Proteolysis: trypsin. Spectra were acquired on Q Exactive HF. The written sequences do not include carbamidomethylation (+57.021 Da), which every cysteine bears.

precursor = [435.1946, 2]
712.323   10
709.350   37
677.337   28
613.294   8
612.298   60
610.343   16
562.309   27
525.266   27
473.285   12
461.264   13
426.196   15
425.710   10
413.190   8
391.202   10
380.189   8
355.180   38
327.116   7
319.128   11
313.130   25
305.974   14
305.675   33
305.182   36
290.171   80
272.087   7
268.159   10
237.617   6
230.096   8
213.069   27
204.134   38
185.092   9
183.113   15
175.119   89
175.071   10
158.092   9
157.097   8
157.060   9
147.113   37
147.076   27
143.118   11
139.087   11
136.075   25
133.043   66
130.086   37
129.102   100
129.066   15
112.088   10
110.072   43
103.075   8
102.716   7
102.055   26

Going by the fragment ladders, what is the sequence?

A neutral mass of 868.375 Da follows from the precursor at m/z 435.1946 with charge 2+.

The y series is read from the C-terminus and starts from water plus a proton (19.018):
y1 147.113: +128.095 = K
y2 204.134: +57.021 = G
y3 305.182: +101.048 = T
y5 525.266: +220.084 = tentatively G + Y, order unknown
y6 612.298: +87.032 = S
y7 709.350: +97.052 = P
How far from the last y ion to MH+? 160.03 = C(+57.02)

Putting the steps together: CPS[220.084 Da]TGK. This is not a full sequence.

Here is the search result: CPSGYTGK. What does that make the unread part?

220.084 = GY (calculated 220.085)
The peptide's calculated mass is 868.375 Da.

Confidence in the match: very strong, 99%
Ion assignments:
  129.102 y_1-H2O
  130.086 y_1-NH3
  133.043 a_1
  136.075 imm. Y
  147.113 y_1
  204.134 y_2
  230.096 a_2
  305.182 y_3
  327.116 b_3-H2O
  355.180 y_7 2+
  525.266 y_5
  612.298 y_6
  709.350 y_7